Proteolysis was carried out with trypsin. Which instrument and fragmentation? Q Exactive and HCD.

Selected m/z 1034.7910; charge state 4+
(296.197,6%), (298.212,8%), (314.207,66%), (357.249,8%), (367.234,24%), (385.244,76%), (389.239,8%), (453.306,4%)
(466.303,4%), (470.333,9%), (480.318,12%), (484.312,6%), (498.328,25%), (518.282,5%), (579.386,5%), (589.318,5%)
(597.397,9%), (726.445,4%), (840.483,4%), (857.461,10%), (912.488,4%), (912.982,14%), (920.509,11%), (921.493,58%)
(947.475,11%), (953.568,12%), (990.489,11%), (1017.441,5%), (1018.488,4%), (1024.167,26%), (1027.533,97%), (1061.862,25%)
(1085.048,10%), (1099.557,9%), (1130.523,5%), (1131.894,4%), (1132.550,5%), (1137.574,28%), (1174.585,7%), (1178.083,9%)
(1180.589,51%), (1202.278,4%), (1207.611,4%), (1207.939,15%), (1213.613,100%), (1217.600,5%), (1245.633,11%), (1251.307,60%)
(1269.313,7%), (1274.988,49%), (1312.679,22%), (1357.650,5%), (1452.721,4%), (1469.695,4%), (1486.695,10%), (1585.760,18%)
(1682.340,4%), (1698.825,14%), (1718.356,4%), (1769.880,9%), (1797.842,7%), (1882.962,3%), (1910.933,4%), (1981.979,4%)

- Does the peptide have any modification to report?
  No modification to report.

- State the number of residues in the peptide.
  Residue count: 36.

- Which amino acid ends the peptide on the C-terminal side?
  Lysine (K)

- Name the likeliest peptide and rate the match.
  1) SLLAIVENLLTENRNTWDPDQPPRNLTDAFLAEIEK 0.99

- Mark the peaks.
    389.239 y3+ +IEK
  518.282 y4+ +E
  589.318 y5+ +A
  920.509 y8+ +AFL
  857.461 y15++
  921.493 y16++ +Q
  1027.533 y18++ +PD
  1085.048 y19++ +D
  1178.083 y20++ +W
  947.475 y24+++
  990.489 y25+++ +E
  1024.167 y26+++ +T
  1061.862 y27+++ +L
  1099.557 y28+++ +L
  1137.574 y29+++ +N
  1180.589 y30+++ +E
  1213.613 y31+++ +V
  1251.307 y32+++ +I
  1274.988 y33+++ +A
  1312.679 y34+++ +L
  314.207 b3+ +SLL
  385.244 b4+ +A
  498.328 b5+ +I
  597.397 b6+ +V
  726.445 b7+ +E
  840.483 b8+ +N
  953.568 b9+ +L
  912.488 y16-H2O++
  912.982 y16-NH3++
  296.197 b3-H2O+
  367.234 b4-H2O+
  480.318 b5-H2O+
  579.386 b6-H2O+
  357.249 a4+
  470.333 a5+
  298.212 int(LLA)